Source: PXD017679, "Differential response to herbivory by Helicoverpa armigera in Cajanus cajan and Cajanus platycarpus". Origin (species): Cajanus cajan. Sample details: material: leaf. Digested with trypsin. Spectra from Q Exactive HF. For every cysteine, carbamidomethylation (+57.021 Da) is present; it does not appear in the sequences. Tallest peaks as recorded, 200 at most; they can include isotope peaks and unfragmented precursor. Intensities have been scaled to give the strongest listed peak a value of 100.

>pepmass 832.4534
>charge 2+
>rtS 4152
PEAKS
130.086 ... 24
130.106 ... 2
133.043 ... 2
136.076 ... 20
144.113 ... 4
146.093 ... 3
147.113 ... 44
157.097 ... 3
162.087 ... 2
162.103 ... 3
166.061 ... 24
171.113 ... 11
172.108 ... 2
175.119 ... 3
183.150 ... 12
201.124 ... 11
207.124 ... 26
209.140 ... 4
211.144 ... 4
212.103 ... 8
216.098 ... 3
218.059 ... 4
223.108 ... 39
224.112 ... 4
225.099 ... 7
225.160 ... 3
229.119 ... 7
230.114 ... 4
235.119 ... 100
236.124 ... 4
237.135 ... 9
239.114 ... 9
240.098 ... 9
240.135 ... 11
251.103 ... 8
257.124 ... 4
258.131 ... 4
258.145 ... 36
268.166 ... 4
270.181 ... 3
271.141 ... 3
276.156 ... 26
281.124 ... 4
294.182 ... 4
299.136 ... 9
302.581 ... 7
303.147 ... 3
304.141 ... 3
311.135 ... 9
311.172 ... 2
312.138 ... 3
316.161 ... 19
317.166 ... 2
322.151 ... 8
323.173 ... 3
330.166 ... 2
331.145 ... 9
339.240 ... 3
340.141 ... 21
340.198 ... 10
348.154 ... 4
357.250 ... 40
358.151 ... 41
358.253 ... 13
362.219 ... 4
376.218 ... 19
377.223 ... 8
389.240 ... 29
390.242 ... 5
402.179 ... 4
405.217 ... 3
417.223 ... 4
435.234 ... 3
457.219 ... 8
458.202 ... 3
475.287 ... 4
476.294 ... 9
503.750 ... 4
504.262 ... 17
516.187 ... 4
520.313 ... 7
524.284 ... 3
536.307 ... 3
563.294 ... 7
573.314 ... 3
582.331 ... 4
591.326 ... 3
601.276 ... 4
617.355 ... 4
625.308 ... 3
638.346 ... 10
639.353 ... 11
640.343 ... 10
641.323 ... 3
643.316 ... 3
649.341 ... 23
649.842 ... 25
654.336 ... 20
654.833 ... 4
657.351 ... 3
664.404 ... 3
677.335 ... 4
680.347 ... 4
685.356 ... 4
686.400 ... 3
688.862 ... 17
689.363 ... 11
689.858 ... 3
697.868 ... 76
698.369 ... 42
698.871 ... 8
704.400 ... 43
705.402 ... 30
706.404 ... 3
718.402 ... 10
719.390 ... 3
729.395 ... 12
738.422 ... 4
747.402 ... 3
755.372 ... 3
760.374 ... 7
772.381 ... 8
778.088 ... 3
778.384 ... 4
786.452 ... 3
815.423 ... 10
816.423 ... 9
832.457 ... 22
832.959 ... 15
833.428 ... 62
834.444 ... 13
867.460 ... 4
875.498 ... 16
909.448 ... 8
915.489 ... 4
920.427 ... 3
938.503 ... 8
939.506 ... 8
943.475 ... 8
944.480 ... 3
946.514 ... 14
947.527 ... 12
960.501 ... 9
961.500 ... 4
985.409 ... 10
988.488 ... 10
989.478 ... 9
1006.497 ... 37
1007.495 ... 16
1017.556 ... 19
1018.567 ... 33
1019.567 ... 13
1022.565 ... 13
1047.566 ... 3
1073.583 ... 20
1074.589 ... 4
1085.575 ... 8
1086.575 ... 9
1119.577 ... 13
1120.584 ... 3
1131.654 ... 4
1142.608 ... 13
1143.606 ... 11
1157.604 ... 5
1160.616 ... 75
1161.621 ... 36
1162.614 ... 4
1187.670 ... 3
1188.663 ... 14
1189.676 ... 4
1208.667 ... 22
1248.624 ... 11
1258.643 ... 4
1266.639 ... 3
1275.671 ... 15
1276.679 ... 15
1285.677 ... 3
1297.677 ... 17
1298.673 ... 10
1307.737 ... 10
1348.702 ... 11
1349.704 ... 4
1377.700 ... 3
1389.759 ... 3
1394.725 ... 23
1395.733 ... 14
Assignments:
| m/z | ion |
|---|---|
| 130.086 | y1-NH3 |
| 147.113 | y1 |
| 171.113 | b2 |
| 258.145 | y2-H2O |
| 270.181 | b3 |
| 276.156 | y2 |
| 304.141 | internal PHS-H2O |
| 322.151 | internal PHS |
| 330.166 | internal TLD |
| 389.240 | y3 |
| 390.242 | y3 M+1 |
| 435.234 | internal PHSL |
| 504.262 | y4 |
| 524.284 | b10++ |
| 563.294 | internal PHSLQ |
| 573.314 | b6-H2O |
| 591.326 | b6 |
| 617.355 | y5 |
| 640.343 | y11-H2O++ |
| 649.341 | y11++ |
| 649.842 | y11++ M+1 |
| 677.335 | internal PHSLQN |
| 686.400 | b7-H2O |
| 688.862 | y12-H2O++ |
| 689.363 | y12-H2O++ M+1 |
| 697.868 | y12++ |
| 698.369 | y12++ M+1 |
| 698.871 | y12++ M+2 |
| 718.402 | y6 |
| 747.402 | y13++ |
| 815.423 | y7-NH3 |
| 816.423 | y7-NH3 M+1 |
| 832.457 | prec++ |
| 832.959 | prec++ M+1 |
| 943.475 | y8-NH3 |
| 944.480 | y8-NH3 M+1 |
| 946.514 | b9 |
| 960.501 | y8 |
| 961.500 | y8 M+1 |
| 1019.567 | a10 |
| 1047.566 | b10 |
| 1073.583 | y9 |
| 1074.589 | y9 M+1 |
| 1142.608 | y10-H2O |
| 1143.606 | y10-H2O M+1 |
| 1160.616 | y10 |
| 1161.621 | y10 M+1 |
| 1258.643 | b12-NH3 |
| 1275.671 | b12 |
| 1276.679 | b12 M+1 |
| 1297.677 | y11 |
| 1298.673 | y11 M+1 |
| 1377.700 | y12-NH3 |
| 1394.725 | y12 |
| 1395.733 | y12 M+1 |
ID: LGVPHSLQNTLDIEK
Confidence in the match: 99%
Modified residues: none
Molecular formula: C73H122N20O24
Theoretical neutral mass: 1662.8941 Da
Precursor mass error: -1.1 ppm
Matched intensity: 39%
Protein match: 50S ribosomal protein L34 (KK1_036420, A0A151RI12)
Neutral mass: 1662.892 Da
Stretches of unproven order: L1-G2, Q8-N9